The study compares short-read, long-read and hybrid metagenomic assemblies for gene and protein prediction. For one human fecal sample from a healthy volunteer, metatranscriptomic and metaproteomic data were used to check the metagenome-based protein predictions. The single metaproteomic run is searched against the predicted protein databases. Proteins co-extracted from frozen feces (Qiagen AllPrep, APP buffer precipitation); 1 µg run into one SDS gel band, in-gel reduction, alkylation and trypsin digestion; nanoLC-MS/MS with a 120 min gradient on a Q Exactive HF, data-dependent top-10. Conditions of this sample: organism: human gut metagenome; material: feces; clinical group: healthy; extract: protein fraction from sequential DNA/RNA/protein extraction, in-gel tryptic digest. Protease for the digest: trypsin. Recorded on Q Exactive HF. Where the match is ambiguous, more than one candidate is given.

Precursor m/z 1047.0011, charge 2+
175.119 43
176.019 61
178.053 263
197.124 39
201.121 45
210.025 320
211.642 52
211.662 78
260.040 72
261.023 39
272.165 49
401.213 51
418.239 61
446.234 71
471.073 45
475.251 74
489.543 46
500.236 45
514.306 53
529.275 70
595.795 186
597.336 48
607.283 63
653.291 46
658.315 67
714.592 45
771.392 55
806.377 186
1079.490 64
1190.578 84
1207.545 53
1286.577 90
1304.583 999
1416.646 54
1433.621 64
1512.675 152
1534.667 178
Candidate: IGAFGLTEPGAGTDAQGC(+71.04)QTK
Estimated probability: 0.35
Fragment ions:
m/z 418.239: a5
m/z 446.234: b5
m/z 607.283: y5
m/z 771.392: b8-H2O
m/z 806.377: y7
m/z 1286.577: y13-H2O
m/z 1304.583: y13
m/z 1433.621: y14
m/z 1534.667: y15